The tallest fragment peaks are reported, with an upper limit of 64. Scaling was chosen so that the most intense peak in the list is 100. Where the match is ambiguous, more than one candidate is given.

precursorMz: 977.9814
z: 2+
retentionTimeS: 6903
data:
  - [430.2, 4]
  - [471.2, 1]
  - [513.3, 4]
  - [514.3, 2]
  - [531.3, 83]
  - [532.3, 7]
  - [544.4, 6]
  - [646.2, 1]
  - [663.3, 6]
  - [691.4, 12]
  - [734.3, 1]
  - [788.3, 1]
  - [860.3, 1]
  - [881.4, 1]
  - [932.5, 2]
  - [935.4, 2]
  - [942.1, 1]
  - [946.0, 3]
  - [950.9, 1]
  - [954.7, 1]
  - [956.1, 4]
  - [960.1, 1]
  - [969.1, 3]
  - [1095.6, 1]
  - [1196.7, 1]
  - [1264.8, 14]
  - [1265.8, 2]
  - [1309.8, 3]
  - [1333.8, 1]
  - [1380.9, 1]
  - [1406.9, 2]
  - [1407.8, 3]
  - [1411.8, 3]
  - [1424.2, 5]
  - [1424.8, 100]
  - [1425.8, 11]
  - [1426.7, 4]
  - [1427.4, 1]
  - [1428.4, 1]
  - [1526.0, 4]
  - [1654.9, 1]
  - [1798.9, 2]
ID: [TMT6plex]-AENFPFC[Carbamidomethyl]TIDPSTAR
ID confidence: 0.99
Lower-ranked matches: -
Mods: a TMT 6/10/11-plex tag on the N-terminus and carbamidomethylation on C7; Elemental formula: C83[13C]4H132N21[15N]O27S; Mass error: +1.3 ppm; Explained intensity: 86%; Source protein: Obg-like ATPase 1 (PAPYR_10130, A0ABQ8U9G6); Location: 67-81; Observed mass: 1953.948 Da
Peak labels: 430.2 b2 | 513.3 y5-H2O | 531.3 y5 | 532.3 y5 13C | 544.4 b3 | 663.3 a4 | 691.4 b4 | 969.1 precursor-H2O²⁺ | 1095.6 b7 | 1196.7 b8 | 1264.8 y11 | 1265.8 y11 13C | 1309.8 b9 | 1407.8 b10-NH3 | 1411.8 y12 | 1424.8 b10 | 1425.8 b10 13C | 1526.0 y13

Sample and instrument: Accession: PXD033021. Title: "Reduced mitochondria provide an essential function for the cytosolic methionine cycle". Sample species: Paratrimastix pyriformis. Conditions of this sample: material: cells; tmt channels: differential centrifugation subcellular fractions (LOPIT). Cleaved with trypsin. Fragmentation: CID; instrument: Orbitrap Fusion. The fragment scans are low resolution (about ±0.5 m/z).